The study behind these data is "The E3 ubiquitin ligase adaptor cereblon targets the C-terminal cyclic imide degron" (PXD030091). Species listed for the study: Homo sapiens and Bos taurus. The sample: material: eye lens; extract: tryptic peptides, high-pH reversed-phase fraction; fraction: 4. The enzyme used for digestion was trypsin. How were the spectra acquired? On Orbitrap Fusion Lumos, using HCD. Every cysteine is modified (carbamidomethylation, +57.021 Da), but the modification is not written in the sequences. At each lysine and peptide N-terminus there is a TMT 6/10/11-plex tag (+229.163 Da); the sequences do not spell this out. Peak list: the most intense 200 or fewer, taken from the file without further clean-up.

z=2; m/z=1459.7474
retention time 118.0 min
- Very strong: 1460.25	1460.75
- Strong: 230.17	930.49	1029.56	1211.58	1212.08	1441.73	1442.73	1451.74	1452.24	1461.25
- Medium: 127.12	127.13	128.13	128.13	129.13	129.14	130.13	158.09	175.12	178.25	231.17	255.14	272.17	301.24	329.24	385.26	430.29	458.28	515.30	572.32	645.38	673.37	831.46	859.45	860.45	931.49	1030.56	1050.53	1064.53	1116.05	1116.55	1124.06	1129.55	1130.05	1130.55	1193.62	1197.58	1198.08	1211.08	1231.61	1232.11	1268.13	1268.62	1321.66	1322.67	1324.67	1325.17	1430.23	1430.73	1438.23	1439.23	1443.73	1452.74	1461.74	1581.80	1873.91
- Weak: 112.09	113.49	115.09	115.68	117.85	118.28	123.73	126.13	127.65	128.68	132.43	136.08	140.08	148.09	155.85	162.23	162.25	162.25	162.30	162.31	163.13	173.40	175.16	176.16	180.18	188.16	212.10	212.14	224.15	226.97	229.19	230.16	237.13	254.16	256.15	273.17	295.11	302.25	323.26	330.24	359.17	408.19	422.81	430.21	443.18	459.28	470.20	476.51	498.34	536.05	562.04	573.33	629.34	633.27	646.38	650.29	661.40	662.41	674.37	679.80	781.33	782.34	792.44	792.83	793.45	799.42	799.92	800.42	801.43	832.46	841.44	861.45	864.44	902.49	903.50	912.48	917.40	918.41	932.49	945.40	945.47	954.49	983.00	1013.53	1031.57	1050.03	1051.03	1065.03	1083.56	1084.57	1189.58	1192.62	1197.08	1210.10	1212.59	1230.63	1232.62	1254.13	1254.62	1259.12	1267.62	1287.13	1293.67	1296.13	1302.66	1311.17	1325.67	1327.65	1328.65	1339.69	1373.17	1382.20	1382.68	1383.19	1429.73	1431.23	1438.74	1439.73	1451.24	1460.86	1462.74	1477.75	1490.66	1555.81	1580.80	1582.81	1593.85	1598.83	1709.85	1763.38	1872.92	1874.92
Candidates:
  VEGGTWAVYERPNFAGYMYILPR, near certain, 99%
PTMs: only the fixed ones
Formula: C134[13C]4H201N32[15N]O35S
Calculated monoisotopic mass: 2917.4788 Da
Explained intensity: 47%
Protein match: Gamma-crystallin S (CRYGS, P06504)
Position in protein: 42-64
Precursor neutral mass: 2917.480 Da
Ion assignments: 112.09 -> immonium R-NH3; 126.13 -> reporter ion; 127.12 -> reporter ion; 127.13 -> reporter ion; 128.13 -> reporter ion; 128.13 -> reporter ion; 129.13 -> reporter ion; 129.14 -> reporter ion; 130.13 -> reporter ion; 136.08 -> immonium Y; 158.09 -> y1-NH3; 175.12 -> y1; 212.10 -> int PN; 230.17 -> whole tag; 231.17 -> whole tag isotope; 254.16 -> y2-H2O; 255.14 -> y2-NH3; 256.15 -> y2-NH3 isotope; 272.17 -> y2; 273.17 -> y2 isotope; 295.11 -> int YM; 301.24 -> a1; 302.25 -> a1 isotope; 329.24 -> b1; 330.24 -> b1 isotope; 359.17 -> int TWA; 385.26 -> y3; 408.19 -> int MYI; 430.21 -> int PNFA; 430.29 -> a2; 458.28 -> b2; 459.28 -> b2 isotope; 498.34 -> y4; 515.30 -> b3; 572.32 -> b4; 573.33 -> b4 isotope; 645.38 -> a5; 646.38 -> a5 isotope; 650.29 -> int PNFAGY; 661.40 -> y5; 662.41 -> y5 isotope; 673.37 -> b5; 674.37 -> b5 isotope; 792.44 -> y6; 799.42 -> y13++; 799.92 -> y13++ isotope; 800.42 -> y13++ 2nd isotope; 831.46 -> a6; 832.46 -> a6 isotope; 841.44 -> b6-H2O; 859.45 -> b6; 860.45 -> b6 isotope; 861.45 -> b6 2nd isotope; 902.49 -> a7; 903.50 -> a7 isotope; 912.48 -> b7-H2O; 930.49 -> b7; 931.49 -> b7 isotope; 932.49 -> b7 2nd isotope; 945.47 -> y15++; 1029.56 -> b8; 1030.56 -> b8 isotope; 1031.57 -> b8 2nd isotope; 1083.56 -> y9; 1084.57 -> y9 isotope; 1129.55 -> b18++; 1130.05 -> b18++ isotope; 1130.55 -> b18++ 2nd isotope; 1192.62 -> b9; 1211.08 -> b19++; 1230.63 -> y10; 1259.12 -> b20-NH3++; 1267.62 -> b20++; 1293.67 -> a10; 1321.66 -> b10; 1322.67 -> b10 isotope; 1327.65 -> y11-NH3; 1328.65 -> y11-NH3 isotope; 1441.73 -> y12; 1442.73 -> y12 isotope; 1443.73 -> y12 2nd isotope; 1451.24 -> prec-NH3++; 1477.75 -> b11; 1580.80 -> y13-NH3; 1581.80 -> y13-NH3 isotope; 1582.81 -> y13-NH3 2nd isotope; 1709.85 -> y14-NH3; 1872.92 -> y15-NH3; 1873.91 -> y15-NH3 isotope; 1874.92 -> y15-NH3 2nd isotope